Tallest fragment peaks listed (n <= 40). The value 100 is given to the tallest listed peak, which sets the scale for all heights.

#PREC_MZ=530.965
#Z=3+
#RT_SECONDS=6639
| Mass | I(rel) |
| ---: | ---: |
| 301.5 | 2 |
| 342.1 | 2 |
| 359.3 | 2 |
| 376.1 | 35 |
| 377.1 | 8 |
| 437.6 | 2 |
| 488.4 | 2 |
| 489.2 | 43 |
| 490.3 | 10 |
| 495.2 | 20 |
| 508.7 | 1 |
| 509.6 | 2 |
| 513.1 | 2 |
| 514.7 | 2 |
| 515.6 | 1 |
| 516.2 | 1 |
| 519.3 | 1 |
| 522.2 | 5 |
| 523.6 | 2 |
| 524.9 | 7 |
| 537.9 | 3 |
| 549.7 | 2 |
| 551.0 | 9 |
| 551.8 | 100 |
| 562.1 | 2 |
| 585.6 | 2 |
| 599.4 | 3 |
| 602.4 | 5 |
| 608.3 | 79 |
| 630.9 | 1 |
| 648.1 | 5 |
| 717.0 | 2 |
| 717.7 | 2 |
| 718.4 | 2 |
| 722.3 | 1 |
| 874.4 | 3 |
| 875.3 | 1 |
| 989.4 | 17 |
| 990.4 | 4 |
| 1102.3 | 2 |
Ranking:
1. (+229.16)-QDDQTGDLIK(+229.16)	probable
Elemental formula: C62[13C]8H117N15[15N]2O24
Bonds covered: 4 of 9
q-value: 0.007
Precursor neutral mass: 1589.873 Da
Stretches of unproven order: Q1-G6
Peak labels:
* 376.1 = y1
* 489.2 = y2
* 602.4 = y3
* 301.5 = y3++
* 874.4 = b6
* 437.6 = b6++
* 989.4 = b7
* 495.2 = b7++
* 551.8 = b8++
* 608.3 = b9++
* 551.0 = y8-H2O++
* 599.4 = b9-H2O++
* 524.9 = precursor-H2O+++
* 377.1 = y1 isotope
* 490.3 = y2 isotope
* 875.3 = b6 isotope
* 990.4 = b7 isotope

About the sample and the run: The study's record names Homo sapiens and Mus musculus. Sample conditions: material: hippocampus; tmt channels: Ubqln2 knockout and wild type littermates mixed; method: TMT10-plex SPS-MS3, Orbitrap Fusion; fraction: 4. Proteolysis was carried out with trypsin. Dissociation method: CID. Fragment m/z values are accurate only to about 0.5.